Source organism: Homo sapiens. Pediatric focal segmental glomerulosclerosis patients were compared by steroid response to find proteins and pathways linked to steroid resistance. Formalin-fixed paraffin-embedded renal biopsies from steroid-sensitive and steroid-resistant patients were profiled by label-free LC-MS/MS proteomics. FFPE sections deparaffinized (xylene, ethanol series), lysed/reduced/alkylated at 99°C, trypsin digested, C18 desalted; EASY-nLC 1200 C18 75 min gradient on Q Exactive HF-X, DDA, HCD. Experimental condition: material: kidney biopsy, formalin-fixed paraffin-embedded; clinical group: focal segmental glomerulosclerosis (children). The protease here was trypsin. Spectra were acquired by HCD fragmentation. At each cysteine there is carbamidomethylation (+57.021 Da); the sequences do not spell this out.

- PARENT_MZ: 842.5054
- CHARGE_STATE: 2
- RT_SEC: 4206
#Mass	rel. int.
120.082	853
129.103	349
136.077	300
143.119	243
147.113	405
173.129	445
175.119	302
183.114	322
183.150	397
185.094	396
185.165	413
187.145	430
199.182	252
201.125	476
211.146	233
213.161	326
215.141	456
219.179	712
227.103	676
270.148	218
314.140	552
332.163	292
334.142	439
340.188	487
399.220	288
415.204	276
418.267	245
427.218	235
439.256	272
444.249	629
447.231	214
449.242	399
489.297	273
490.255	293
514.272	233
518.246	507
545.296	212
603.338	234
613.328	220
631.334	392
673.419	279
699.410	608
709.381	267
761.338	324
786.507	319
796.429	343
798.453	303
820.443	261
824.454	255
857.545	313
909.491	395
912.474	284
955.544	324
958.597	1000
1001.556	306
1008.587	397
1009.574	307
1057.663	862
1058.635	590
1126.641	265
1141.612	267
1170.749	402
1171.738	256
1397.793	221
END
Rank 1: VTSPEIVTALAIAGTLK
ID confidence: very high, 99%
Matched intensity: 29%; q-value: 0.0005; Protein's organism: Homo sapiens; Neutral mass: 1682.996 Da; Order not shown by the fragments: V1-T2, S3-E5, A11-I12, G14-L16
Annotation: 129.103 -> y1-H2O | 147.113 -> y1 | 173.129 -> a2 | 183.114 -> b2-H2O | 201.125 -> b2 | 270.148 -> b3-H2O | 340.188 -> internal-PEI | 418.267 -> y4 | 427.218 -> internal-SPEI | 439.256 -> internal-PEIV | 489.297 -> y5 | 673.419 -> y7 | 786.507 -> y8 | 857.545 -> y9 | 958.597 -> y10 | 1057.663 -> y11 | 1170.749 -> y12